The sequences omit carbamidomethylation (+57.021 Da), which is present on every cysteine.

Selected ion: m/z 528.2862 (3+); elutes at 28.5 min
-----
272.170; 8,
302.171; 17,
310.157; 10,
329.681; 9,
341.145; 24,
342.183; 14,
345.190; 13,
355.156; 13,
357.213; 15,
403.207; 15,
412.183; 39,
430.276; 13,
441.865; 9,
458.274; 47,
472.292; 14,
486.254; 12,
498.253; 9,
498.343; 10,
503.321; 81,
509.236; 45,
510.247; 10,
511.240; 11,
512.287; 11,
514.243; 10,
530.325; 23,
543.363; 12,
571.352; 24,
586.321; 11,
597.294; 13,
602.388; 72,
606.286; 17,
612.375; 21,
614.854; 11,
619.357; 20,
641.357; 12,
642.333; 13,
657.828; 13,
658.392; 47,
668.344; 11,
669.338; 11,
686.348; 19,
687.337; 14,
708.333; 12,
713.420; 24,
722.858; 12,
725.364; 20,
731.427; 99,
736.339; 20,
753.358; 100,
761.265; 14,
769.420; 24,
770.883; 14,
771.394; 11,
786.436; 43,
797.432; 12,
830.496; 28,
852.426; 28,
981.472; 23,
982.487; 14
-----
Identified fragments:
753.358: b7
731.427: y7
503.321: y5
602.388: y6
509.236: b5
412.183: b4
852.426: b8
830.496: y8
341.145: int PDQ
713.420: y7-H2O
981.472: b9
725.364: a7
736.339: b7-NH3
606.286: b6
357.213: y7-H2O^2
342.183: int PPF
641.357: y12-H2O^2
Candidate: APDQPPFVEVGSIVK
Conf.: 0.98
Alternatives: none found
Modifications: none | Monoisotopic mass: 1581.8403 Da | Precursor error: -2.2 ppm | Matched intensity: 50% | Bonds covered: 7 of 14 | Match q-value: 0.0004 | Protein match: Biotin carboxyl carrier protein of acetyl-CoA carboxylase (accB, Q1D0B8) | Residues: 137-151 | Species: Myxococcus xanthus | Termini: one end was not made by the enzyme

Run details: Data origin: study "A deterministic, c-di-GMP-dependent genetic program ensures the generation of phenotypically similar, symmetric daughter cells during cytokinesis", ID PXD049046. Organism(s): Myxococcus xanthus. Sample details: material: cells; treatment: biotin 100 µM and cephalexin 35 µg/ml; time: 4 h; medium: 1% CTT liquid medium; extract: streptavidin enrichment of biotinylated proteins, on-bead tryptic digest. The protease here was trypsin. The fragmentation method was HCD, and the measurements were made on Orbitrap Exploris 480.